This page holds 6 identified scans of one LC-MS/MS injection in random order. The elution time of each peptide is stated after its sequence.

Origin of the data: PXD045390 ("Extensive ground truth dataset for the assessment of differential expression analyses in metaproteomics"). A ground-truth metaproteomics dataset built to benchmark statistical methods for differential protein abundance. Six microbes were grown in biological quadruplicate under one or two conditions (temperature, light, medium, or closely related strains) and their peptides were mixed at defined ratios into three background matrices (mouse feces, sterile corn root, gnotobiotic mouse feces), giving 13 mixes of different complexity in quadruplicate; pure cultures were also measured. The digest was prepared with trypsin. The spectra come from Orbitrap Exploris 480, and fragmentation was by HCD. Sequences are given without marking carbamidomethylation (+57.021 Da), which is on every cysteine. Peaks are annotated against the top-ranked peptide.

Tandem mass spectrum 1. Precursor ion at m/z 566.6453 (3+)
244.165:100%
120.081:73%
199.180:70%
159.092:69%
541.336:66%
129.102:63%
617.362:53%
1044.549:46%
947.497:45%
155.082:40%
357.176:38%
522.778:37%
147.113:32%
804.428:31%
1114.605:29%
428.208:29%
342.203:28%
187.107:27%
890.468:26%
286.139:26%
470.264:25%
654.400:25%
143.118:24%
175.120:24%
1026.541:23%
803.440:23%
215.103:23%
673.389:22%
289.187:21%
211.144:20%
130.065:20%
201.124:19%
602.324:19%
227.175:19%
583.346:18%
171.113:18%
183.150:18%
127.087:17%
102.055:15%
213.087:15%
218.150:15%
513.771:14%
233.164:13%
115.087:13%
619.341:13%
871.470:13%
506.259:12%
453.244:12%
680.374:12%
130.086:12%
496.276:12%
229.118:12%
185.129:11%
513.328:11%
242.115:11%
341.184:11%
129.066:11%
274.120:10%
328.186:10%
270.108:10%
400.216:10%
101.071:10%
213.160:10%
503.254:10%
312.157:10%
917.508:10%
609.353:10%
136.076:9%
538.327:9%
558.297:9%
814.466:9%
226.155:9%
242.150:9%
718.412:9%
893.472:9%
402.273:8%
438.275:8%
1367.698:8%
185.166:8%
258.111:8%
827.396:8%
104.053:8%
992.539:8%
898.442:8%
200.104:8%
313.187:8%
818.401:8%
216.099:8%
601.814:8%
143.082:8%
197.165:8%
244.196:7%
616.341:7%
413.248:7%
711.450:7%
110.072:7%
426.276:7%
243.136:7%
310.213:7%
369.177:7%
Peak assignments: 147.113 (y1) | 218.150 (y2) | 289.187 (y3) | 402.273 (y4) | 617.362 (y6) | 803.440 (y7) | 890.468 (y8) | 947.497 (y9) | 1044.549 (y10) | 522.778 (y10²⁺) | 558.297 (y11²⁺) | 227.175 (b2) | 342.203 (b3) | 583.346 (b6) | 129.102 (y1-H2O) | 130.086 (y1-NH3) | 201.124 (y2-NH3) | 1026.541 (y10-H2O) | 513.771 (y10-H2O²⁺) | 199.180 (a2) | 200.104 (int GAA) | 242.115 (int PGS) | 242.150 (int LGA) | 286.139 (int DLG) | 313.187 (int QIA) | 357.176 (int DLGA) | 101.071 (imm Q) | 159.092 (imm W)
First choice: IIDLGAAPGSWSQIAAK
Probability correct: 99%
Further peaks fit a co-eluting peptide: KVAEILGPDVKPGLEVIFDPK [z=4] - 244.165 (y2) | 506.259 (y4) | 541.336 (b5) | 619.341 (y5) | 718.412 (y6)
Eluted at 107.0 min

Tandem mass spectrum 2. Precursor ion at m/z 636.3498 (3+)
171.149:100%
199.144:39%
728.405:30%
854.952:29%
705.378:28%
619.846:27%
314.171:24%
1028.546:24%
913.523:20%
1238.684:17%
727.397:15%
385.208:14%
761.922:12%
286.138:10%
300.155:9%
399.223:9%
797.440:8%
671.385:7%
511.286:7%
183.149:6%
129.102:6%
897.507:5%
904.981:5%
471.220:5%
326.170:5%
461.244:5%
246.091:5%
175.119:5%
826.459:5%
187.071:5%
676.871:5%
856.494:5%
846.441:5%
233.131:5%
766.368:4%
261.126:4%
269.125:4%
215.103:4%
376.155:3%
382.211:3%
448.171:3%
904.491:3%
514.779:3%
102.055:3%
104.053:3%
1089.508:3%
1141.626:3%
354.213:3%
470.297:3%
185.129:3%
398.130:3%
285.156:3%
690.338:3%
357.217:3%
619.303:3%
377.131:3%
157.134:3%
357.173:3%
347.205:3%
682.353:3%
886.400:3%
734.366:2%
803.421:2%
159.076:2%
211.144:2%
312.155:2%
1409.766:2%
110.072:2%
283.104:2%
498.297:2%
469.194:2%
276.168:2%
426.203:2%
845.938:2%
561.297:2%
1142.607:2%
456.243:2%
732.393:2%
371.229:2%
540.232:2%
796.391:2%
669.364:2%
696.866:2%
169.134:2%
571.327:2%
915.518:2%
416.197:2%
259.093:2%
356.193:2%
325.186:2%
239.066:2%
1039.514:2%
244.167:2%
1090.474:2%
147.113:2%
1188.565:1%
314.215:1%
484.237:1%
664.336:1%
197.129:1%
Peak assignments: 175.119 (y1) | 276.168 (y2) | 347.205 (y3) | 461.244 (y4) | 671.385 (y6) | 728.405 (y7) | 856.494 (y8) | 913.523 (y9) | 1028.546 (y10) | 514.779 (y10²⁺) | 1141.626 (y11) | 571.327 (y11²⁺) | 1238.684 (y12) | 619.846 (y12²⁺) | 676.871 (y13²⁺) | 1409.766 (y14) | 705.378 (y14²⁺) | 761.922 (y15²⁺) | 797.440 (y16²⁺) | 854.952 (y17²⁺) | 904.491 (y18²⁺) | 199.144 (b2) | 314.171 (b3) | 385.208 (b4) | 498.297 (b5) | 669.364 (b7) | 356.193 (y7-NH3²⁺) | 696.866 (y14-NH3²⁺) | 845.938 (y17-H2O²⁺) | 846.441 (y17-NH3²⁺) | 171.149 (a2) | 470.297 (a5) | 157.134 (int AL-CO) | 159.076 (int DA-CO) | 183.149 (int PI-CO) | 185.129 (int AL) | 187.071 (int DA) | 211.144 (int PI) | 215.103 (int VD) | 269.125 (int GNP) | 285.156 (int LGN) | 286.138 (int VDA) | 300.155 (int DAL) | 325.186 (int NPI) | 326.170 (int PID) | 382.211 (int LGNP) | 399.223 (int VDAL) | 511.286 (int PIDGK)
First choice: VVDALGNPIDGKGPINATR
Probability correct: 99%
Further peaks fit a co-eluting peptide: MNMAVPLGSEPK [z=2] - 147.113 (y1) | 244.167 (y2) | 246.091 (b2) | 377.131 (b3) | 448.171 (b4) | 727.397 (y7) | 897.507 (y9)
Eluted at 75.8 min

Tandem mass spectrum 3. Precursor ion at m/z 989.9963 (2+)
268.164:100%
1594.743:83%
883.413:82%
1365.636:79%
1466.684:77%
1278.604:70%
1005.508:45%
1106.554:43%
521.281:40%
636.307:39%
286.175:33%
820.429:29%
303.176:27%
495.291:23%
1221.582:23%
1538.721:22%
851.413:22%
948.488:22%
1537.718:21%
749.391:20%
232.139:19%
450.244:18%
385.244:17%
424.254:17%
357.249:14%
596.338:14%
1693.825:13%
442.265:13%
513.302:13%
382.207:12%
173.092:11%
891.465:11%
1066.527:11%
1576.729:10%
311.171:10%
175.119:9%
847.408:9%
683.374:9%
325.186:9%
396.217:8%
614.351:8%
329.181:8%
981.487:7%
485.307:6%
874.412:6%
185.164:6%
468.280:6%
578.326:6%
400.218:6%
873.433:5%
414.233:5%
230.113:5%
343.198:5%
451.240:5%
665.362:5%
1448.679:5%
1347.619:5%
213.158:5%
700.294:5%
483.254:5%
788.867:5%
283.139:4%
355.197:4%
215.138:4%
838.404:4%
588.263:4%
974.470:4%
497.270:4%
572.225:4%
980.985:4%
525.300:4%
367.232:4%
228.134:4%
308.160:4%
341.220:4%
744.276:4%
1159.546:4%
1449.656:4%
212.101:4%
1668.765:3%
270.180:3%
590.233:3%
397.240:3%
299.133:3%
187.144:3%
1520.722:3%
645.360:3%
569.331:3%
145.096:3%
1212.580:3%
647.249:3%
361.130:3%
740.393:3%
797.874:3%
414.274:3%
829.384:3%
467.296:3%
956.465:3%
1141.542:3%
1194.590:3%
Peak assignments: 175.119 (y1) | 232.139 (y2) | 303.176 (y3) | 450.244 (y4) | 521.281 (y5) | 636.307 (y6) | 749.391 (y7) | 820.429 (y8) | 891.465 (y9) | 948.488 (y10) | 1005.508 (y11) | 1106.554 (y12) | 1221.582 (y13) | 1278.604 (y14) | 1365.636 (y15) | 1466.684 (y16) | 1537.718 (y17) | 1594.743 (y18) | 797.874 (y18²⁺) | 847.408 (y19²⁺) | 173.092 (b2) | 286.175 (b3) | 385.244 (b4) | 442.265 (b5) | 513.302 (b6) | 614.351 (b7) | 873.433 (b10) | 974.470 (b11) | 1159.546 (b14) | 1347.619 (y15-H2O) | 1448.679 (y16-H2O) | 1449.656 (y16-NH3) | 1576.729 (y18-H2O) | 788.867 (y18-H2O²⁺) | 838.404 (y19-H2O²⁺) | 268.164 (b3-H2O) | 367.232 (b4-H2O) | 424.254 (b5-H2O) | 495.291 (b6-H2O) | 596.338 (b7-H2O) | 683.374 (b8-H2O) | 740.393 (b9-H2O) | 956.465 (b11-H2O) | 1141.542 (b14-H2O) | 1212.580 (b15-H2O) | 145.096 (a2) | 357.249 (a4) | 485.307 (a6) | 980.985 (prec-H2O²⁺) | 981.487 (prec-NH3²⁺) | 185.164 (int IV-CO) | 187.144 (int TI-CO) | 212.101 (int GAT-H2O) | 213.158 (int IV) | 215.138 (int TI) | 228.134 (int VGA) | 230.113 (int GAT) | 270.180 (int IVG) | 329.181 (int VGAT) | 341.220 (int IVGA) | 1538.721 (y17 iso1)
First choice: ATIVGATSGDTGGAAIDAFAGR
Probability correct: 99%
Eluted at 93.9 min

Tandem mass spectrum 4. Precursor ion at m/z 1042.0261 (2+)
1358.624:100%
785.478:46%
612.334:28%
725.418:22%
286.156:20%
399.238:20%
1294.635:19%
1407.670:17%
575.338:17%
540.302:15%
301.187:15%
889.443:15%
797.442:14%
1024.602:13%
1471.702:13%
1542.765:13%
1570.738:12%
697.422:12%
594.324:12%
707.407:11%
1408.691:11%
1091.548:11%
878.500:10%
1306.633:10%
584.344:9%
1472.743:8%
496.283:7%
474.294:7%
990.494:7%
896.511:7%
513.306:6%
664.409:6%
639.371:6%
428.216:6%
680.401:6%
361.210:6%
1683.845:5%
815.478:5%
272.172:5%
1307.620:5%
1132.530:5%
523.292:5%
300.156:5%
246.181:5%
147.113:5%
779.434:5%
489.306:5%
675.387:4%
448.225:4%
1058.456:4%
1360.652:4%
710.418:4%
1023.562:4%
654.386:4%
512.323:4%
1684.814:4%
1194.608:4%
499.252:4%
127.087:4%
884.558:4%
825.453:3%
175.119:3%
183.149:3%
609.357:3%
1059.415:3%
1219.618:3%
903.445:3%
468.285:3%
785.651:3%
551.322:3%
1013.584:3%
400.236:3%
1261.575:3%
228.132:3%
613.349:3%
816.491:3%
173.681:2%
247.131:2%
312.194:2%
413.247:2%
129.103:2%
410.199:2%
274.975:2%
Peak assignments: 147.113 (y1) | 301.187 (y3) | 448.225 (y4) | 889.443 (y9) | 1132.530 (y11) | 1261.575 (y12) | 1358.624 (y13) | 1471.702 (y14) | 1542.765 (y15) | 428.216 (b5) | 612.334 (b7) | 725.418 (b8) | 1194.608 (b12) | 129.103 (y1-H2O) | 1294.635 (y13-CH4SO) | 410.199 (b5-H2O) | 523.292 (b6-H2O) | 594.324 (b7-H2O) | 707.407 (b8-H2O) | 584.344 (a7) | 697.422 (a8) | 228.132 (int GLG) | 300.156 (int LGE)
First choice: AGLGELALPENEPGSSIM(+15.99)PGK
Probability correct: 99%
Eluted at 98.2 min

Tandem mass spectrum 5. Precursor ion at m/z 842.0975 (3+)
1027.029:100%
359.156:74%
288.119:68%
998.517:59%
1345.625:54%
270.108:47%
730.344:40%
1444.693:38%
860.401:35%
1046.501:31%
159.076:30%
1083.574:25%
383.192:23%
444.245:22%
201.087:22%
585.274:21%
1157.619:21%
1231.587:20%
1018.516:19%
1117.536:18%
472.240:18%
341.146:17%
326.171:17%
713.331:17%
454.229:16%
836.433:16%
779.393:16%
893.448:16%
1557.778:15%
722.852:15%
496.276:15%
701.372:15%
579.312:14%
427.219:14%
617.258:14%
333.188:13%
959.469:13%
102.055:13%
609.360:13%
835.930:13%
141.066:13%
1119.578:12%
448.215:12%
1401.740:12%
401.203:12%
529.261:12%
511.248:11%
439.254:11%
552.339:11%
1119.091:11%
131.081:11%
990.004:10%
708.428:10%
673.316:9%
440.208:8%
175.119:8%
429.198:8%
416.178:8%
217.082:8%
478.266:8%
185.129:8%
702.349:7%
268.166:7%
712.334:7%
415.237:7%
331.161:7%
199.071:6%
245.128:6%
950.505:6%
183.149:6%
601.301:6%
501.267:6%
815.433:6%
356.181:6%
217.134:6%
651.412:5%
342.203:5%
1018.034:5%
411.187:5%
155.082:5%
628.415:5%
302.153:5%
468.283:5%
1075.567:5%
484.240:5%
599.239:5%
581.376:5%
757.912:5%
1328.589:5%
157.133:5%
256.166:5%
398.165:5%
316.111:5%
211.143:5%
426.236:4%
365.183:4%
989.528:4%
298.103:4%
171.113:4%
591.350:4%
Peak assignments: 175.119 (y1) | 333.188 (y3) | 448.215 (y4) | 585.274 (y5) | 713.331 (y6) | 860.401 (y7) | 959.469 (y8) | 1046.501 (y9) | 1117.536 (y10) | 1231.587 (y11) | 1345.625 (y12) | 673.316 (y12²⁺) | 1444.693 (y13) | 722.852 (y13²⁺) | 1557.778 (y14) | 779.393 (y14²⁺) | 835.930 (y15²⁺) | 893.448 (y16²⁺) | 998.517 (y18²⁺) | 1027.029 (y19²⁺) | 1083.574 (y20²⁺) | 1119.091 (y21²⁺) | 159.076 (b2) | 288.119 (b3) | 359.156 (b4) | 472.240 (b5) | 529.261 (b6) | 1328.589 (y12-NH3) | 990.004 (y18-NH3²⁺) | 1018.516 (y19-NH3²⁺) | 141.066 (b2-H2O) | 270.108 (b3-H2O) | 341.146 (b4-H2O) | 454.229 (b5-H2O) | 511.248 (b6-H2O) | 131.081 (a2) | 331.161 (a4) | 444.245 (a5) | 501.267 (a6) | 155.082 (int GP) | 157.133 (int AL-CO) | 171.113 (int LG) | 183.149 (int PL-CO) | 185.129 (int AL) | 199.071 (int SE-H2O) | 201.087 (int EA) | 211.143 (int PL) | 217.082 (int SE) | 268.166 (int LGP) | 326.171 (int PLD) | 342.203 (int LDL) | 383.192 (int GPLD) | 401.203 (int SEAL) | 439.254 (int PLDL) | 552.339 (int PLDLL) | 651.412 (int PLDLLV) | 102.055 (imm E) | 836.433 (y15²⁺ iso1)
First choice: ASEALGPLDLLVNNASVFQHDSAR
Probability correct: 99%
Eluted at 119.7 min

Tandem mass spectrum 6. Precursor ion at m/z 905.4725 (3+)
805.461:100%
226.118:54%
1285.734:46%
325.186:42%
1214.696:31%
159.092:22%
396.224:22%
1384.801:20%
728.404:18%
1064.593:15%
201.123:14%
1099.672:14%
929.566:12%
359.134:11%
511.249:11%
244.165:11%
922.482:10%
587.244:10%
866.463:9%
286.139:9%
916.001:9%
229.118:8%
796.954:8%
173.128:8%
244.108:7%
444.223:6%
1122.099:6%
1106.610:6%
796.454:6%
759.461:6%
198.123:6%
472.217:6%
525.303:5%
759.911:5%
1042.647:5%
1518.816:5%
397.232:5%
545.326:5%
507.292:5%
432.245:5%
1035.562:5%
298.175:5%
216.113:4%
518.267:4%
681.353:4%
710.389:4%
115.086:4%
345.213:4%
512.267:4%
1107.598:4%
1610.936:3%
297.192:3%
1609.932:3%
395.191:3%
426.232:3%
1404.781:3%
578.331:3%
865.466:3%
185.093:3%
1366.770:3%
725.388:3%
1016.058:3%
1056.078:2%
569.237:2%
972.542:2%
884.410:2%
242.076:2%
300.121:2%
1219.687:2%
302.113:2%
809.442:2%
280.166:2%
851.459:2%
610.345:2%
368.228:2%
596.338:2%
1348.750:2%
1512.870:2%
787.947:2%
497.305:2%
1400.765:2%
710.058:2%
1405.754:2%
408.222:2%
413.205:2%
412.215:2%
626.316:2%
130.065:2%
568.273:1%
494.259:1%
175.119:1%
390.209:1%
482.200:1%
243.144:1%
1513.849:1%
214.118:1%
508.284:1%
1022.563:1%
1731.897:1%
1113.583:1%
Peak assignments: 175.119 (y1) | 390.209 (y4) | 518.267 (y6) | 728.404 (y8) | 865.466 (y9) | 922.482 (y10) | 1035.562 (y11) | 1106.610 (y12) | 1219.687 (y13) | 610.345 (y13²⁺) | 1404.781 (y16) | 1518.816 (y17) | 759.911 (y17²⁺) | 809.442 (y18²⁺) | 866.463 (y19²⁺) | 916.001 (y20²⁺) | 972.542 (y21²⁺) | 1016.058 (y22²⁺) | 1064.593 (y23²⁺) | 1122.099 (y24²⁺) | 229.118 (b2) | 286.139 (b3) | 472.217 (b4) | 587.244 (b5) | 884.410 (b8) | 444.223 (y5-NH3) | 710.389 (y8-H2O) | 1056.078 (y23-NH3²⁺) | 1113.583 (y24-NH3²⁺) | 569.237 (b5-H2O) | 201.123 (a2) | 300.121 (int DPS) | 359.134 (int GWD) | 413.205 (int DPSI) | 159.092 (imm W)
First choice: DLGWDPSIVNVNGGAIAIGHPIGASGAR
Probability correct: 99%
Further peaks fit a co-eluting peptide: SIPQVANGLGITILSTPK [z=2] - 244.165 (y2) | 298.175 (b3) | 345.213 (y3) | 426.232 (b4) | 432.245 (y4) | 525.303 (b5) | 545.326 (y5) | 596.338 (b6) | 759.461 (y7) | 929.566 (y9) | 1042.647 (y10) | 1099.672 (y11)
Eluted at 117.5 min